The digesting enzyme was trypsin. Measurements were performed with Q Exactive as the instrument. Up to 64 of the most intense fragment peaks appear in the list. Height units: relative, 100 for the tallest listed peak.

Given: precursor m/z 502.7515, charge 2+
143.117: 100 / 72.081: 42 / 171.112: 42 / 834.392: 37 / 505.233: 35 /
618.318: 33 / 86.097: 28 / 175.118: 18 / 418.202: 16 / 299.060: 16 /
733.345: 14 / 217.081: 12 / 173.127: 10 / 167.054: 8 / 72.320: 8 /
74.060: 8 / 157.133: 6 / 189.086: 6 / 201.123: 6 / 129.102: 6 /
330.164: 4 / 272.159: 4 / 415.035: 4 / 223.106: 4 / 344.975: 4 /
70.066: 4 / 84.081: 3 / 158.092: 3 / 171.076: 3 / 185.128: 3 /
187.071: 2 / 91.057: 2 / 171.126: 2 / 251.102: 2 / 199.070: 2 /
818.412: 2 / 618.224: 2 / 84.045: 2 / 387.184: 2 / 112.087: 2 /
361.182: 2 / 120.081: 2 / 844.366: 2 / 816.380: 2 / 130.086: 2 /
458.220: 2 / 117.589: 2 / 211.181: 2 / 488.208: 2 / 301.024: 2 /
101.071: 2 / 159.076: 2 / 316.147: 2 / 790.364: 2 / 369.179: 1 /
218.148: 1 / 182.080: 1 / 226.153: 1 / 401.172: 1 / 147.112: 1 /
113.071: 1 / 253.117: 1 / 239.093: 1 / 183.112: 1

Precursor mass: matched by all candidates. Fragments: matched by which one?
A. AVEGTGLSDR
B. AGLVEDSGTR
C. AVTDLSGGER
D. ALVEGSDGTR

C: AVTDLSGGER.

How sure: secure, 99%
Annotated peaks: 72.081 imm. V, 74.060 imm. T, 84.045 imm. E-H2O, 86.097 imm. L/I, 112.087 imm. R-NH3, 143.117 a2, 158.092 y1-NH3, 159.076 internal GE-CO, 171.112 b2, 173.127 internal VT-CO, 175.118 y1, 183.112 internal VT-H2O, 187.071 internal GE, 189.086 internal TD-CO, 199.070 internal TD-H2O, 201.123 internal VT, 217.081 internal TD, 272.159 b3, 316.147 internal VTD, 330.164 internal TDL, 361.182 y3, 369.179 b4-H2O, 387.184 b4, 401.172 y4-NH3, 418.202 y4, 488.208 y5-NH3, 505.233 y5, 618.318 y6, 733.345 y7, 816.380 y8-H2O, 834.392 y8